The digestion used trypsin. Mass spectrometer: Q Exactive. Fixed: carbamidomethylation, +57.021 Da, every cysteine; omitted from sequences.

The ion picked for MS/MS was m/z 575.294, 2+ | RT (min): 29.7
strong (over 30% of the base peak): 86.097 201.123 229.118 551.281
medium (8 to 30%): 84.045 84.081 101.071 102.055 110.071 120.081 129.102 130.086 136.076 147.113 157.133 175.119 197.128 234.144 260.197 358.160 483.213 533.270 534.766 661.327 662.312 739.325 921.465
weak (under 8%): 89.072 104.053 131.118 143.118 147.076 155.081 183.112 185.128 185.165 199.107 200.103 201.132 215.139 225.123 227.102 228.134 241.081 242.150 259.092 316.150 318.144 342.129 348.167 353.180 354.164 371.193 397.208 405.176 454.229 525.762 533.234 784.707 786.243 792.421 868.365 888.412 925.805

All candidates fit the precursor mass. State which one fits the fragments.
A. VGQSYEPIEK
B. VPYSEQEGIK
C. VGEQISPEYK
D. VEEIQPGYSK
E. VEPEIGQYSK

Selected: D, VEEIQPGYSK. Matches among the b and y ions: 2 for A, 4 for B, 2 for C, 10 for D and 6 for E.

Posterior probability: 0.99
Peak labels:
ion	m/z
imm. E-18	84.045
imm. K-17	84.081
imm. L/I	86.097
imm. Q	101.071
imm. E	102.055
y1-18	129.102
y1-17	130.086
imm. Y	136.076
y1	147.113
internal PG	155.081
a2	201.123
b2	229.118
y2	234.144
internal EE-18	241.081
internal IQ	242.150
internal EE	259.092
internal PGY	318.144
internal EIQ-18	353.180
b3	358.160
internal EIQ	371.193
y3	397.208
internal PGYS	405.176
y4	454.229
y9^2	525.762
y5-18	533.270
y5	551.281
y6-18	661.327
y6-17	662.312
y7	792.421
y8	921.465